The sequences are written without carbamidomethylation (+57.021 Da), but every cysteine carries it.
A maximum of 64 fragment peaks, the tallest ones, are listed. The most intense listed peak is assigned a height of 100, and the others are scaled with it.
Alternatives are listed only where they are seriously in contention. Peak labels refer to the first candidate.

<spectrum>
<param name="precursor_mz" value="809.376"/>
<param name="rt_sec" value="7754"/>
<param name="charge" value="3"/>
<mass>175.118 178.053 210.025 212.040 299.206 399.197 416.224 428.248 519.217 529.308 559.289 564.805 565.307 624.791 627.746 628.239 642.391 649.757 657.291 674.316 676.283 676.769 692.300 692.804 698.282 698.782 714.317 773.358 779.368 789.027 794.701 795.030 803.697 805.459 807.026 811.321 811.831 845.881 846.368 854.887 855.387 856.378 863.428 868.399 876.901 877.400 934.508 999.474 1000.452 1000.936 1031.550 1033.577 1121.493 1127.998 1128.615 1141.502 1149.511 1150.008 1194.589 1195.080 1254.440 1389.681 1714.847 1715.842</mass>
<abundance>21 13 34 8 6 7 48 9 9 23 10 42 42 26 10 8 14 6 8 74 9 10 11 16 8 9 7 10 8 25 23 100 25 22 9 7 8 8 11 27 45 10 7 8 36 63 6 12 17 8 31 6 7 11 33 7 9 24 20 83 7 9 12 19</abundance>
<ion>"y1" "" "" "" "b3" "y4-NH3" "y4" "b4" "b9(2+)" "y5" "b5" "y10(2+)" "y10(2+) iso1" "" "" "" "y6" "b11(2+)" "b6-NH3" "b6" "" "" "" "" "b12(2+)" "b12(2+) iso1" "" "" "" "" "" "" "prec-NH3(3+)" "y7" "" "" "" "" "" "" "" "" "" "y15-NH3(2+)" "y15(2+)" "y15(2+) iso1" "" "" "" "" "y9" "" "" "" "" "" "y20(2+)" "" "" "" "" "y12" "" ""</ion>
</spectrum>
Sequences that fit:
  KGLEMDPIDCTPPEYILPGSR and a potassium ion in place of a proton (+37.956 Da), position not fixed by the fragments [probable]

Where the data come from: Species in the dataset: Homo sapiens and Mus musculus. The peptides come from proteins digested with trypsin. Instrument of acquisition: Q Exactive.